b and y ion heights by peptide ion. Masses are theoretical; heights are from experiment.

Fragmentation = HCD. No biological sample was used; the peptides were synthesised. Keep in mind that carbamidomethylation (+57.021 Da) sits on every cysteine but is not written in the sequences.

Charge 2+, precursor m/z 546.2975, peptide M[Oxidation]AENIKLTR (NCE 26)
175.119 ... 340 (y1) / 219.080 ... 690 (b2) / 276.167 ... 450 (y2) / 348.122 ... 500 (b3) /
372.740 ... 120 (y6++) / 389.251 ... 690 (y3) / 437.261 ... 390 (y7++) / 462.165 ... 280 (b4) /
472.780 ... 180 (y8++) / 517.346 ... 1000 (y4) / 575.249 ... 550 (b5) / 630.430 ... 380 (y5) /
703.344 ... 70 (b6) / 744.473 ... 880 (y6) / 816.428 ... 140 (b7) / 873.515 ... 800 (y7) /
917.476 ... 120 (b8) / 944.552 ... 250 (y8)

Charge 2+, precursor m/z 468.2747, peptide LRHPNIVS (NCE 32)
106.050 ... 20 (y1) / 205.118 ... 50 (y2) / 270.192 ... 60 (b2) / 309.677 ... 1000 (b5++) /
366.219 ... 320 (b6++) / 407.251 ... 200 (b3) / 415.753 ... 30 (b7++) / 529.298 ... 10 (y5) /
618.347 ... 340 (b5) / 731.431 ... 210 (b6)

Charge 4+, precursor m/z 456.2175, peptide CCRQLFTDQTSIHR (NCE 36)
156.593 ... 40 (y2++) / 175.119 ... 900 (y1) / 213.135 ... 40 (y3++) / 239.088 ... 70 (b3++) /
286.147 ... 40 (y7+++) / 303.118 ... 260 (b4++) / 312.178 ... 710 (y2) / 359.660 ... 60 (b5++) /
425.262 ... 560 (y3) / 477.170 ... 380 (b3) / 479.241 ... 40 (y8++) / 512.294 ... 1000 (y4) /
541.231 ... 60 (b8++) / 605.228 ... 480 (b4) / 613.342 ... 710 (y5) / 718.312 ... 540 (b5) /
741.400 ... 210 (y6) / 856.427 ... 240 (y7) / 865.381 ... 180 (b6) / 1081.455 ... 60 (b8)

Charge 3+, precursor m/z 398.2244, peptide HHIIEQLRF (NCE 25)
166.086 ... 910 (y1) / 251.150 ... 100 (b4++) / 275.125 ... 680 (b2) / 315.672 ... 160 (b5++) /
322.187 ... 170 (y2) / 388.209 ... 1000 (b3) / 435.271 ... 470 (y3) / 501.293 ... 320 (b4) /
563.330 ... 690 (y4) / 692.373 ... 950 (y5)